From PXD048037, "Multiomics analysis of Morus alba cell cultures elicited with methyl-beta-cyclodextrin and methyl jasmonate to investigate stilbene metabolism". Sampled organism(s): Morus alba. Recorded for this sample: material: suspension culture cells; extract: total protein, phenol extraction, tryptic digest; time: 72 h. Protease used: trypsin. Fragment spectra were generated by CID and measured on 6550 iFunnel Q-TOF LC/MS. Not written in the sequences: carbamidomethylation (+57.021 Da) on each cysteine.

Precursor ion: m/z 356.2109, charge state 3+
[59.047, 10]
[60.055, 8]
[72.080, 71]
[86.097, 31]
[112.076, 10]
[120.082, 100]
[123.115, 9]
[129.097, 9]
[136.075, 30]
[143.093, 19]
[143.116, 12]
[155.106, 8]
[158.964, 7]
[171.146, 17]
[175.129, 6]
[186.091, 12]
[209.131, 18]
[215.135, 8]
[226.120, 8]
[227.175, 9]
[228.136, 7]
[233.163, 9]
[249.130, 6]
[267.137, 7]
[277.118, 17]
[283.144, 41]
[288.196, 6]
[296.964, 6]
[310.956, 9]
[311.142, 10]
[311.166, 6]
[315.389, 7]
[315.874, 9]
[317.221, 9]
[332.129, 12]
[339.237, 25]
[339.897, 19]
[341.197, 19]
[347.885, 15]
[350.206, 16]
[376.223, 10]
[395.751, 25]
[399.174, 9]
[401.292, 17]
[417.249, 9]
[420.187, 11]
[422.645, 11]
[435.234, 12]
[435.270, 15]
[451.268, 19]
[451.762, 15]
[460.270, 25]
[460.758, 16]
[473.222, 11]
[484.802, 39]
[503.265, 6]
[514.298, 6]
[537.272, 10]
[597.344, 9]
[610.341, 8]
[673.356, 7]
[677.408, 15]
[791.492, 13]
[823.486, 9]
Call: FELFINKR [90%]
PTMs: none
Chemical formula: C51H79N13O12
Explained intensity: 30%
Backbone bonds with an ion: 5 of 7
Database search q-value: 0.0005
Protein: Lysine--tRNA ligase (L484_016748, W9QVJ5)
Observed mass: 1065.611 Da
What each peak is: 86.097: immonium L/I; 120.082: immonium F; 209.131: y3++; 277.118: b2; 350.206: precursor-H2O+++; 395.751: y6++; 417.249: y3; 451.268: y7-H2O++; 451.762: y7-NH3++; 460.270: y7++; 537.272: b4; 677.408: y5